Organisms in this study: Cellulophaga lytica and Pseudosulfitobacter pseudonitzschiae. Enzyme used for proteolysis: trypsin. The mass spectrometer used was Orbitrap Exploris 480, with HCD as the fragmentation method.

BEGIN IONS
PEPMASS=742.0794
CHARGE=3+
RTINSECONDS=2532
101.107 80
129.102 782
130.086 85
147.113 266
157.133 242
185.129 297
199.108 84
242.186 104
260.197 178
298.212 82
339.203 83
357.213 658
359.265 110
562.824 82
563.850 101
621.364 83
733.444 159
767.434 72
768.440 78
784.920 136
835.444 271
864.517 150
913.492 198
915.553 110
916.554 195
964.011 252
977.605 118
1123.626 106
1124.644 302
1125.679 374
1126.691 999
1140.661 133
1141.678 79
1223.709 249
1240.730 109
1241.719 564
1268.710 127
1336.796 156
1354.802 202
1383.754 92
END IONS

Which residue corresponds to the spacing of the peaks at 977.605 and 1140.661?
Spacing 163.056 -> tyrosine (Y), residue mass 163.063.

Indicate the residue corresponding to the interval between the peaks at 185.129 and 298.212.
The separation is 113.083, consistent with leucine or isoleucine (L/I) at residue mass 113.084.

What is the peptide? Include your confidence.
ALITGVTGQDGAYLSEFLLKK
How sure: 98%

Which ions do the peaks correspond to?
147.113 [y1+]; 864.517 [y7+]; 977.605 [y8+]; 1140.661 [y9+]; 1383.754 [y12+]; 784.920 [y14++]; 835.444 [y15++]; 913.492 [y17++]; 964.011 [y18++]; 185.129 [b2+]; 298.212 [b3+]; 129.102 [y1-H2O+]; 130.086 [y1-NH3+]; 157.133 [a2+]; 101.107 [K immonium]

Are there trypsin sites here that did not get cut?
Yes: after K20 (1 in all).

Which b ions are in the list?
b2 and b3.